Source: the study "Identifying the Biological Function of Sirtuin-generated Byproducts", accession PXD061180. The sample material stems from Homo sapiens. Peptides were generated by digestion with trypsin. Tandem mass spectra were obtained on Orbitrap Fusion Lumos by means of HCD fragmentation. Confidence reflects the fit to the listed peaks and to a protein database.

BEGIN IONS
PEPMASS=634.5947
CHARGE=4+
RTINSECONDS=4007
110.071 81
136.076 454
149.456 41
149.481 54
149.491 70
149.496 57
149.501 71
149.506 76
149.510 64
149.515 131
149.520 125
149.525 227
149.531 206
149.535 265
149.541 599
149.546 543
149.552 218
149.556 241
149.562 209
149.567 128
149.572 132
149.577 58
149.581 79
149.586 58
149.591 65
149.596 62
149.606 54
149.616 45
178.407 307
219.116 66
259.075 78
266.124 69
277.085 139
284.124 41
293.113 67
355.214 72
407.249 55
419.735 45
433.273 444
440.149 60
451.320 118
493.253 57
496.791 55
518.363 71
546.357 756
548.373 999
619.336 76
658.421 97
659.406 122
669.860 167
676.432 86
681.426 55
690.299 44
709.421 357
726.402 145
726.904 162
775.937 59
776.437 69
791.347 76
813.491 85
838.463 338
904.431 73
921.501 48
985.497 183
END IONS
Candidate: [TMTpro]-QLYEM[Oxidation]VLTYNFHQPK[TMTpro]
Certainty: 0.99
Other candidates: none
PTMs: a TMTpro tag on the N-terminus, oxidation on M5 and a TMTpro tag on K15 | Formula: C105[13C]14H181N23[15N]4O31S | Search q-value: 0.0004 | Protein: Tripeptidyl-peptidase 2 (TPP2, P29144) | Residues: 818-832 | Taxon: Homo sapiens | Order not shown by the fragments: Y9-F11
Peaks accounted for:
ion	m/z
y2	548.373
b2	546.357
immonium Y	136.076
b1	433.273
b3	709.421
b4	838.463
b5	985.497
y8^2+	669.860
y9^2+ iso1	726.904
y9^2+	726.402
int EM[Oxidation]	277.085
y3-NH3	659.406
y1	451.320
y3-H2O	658.421
y3	676.432
y4	813.491
immonium H	110.071
int EM[Oxidation]-H2O	259.075
y7^2+	619.336
a2	518.363
y10^2+ iso1	776.437
int HQ	266.124
int YE	293.113
int YEM[Oxidation]	440.149
y10^2+	775.937
a3	681.426
y4^2+	407.249
b5-CH4SO	921.501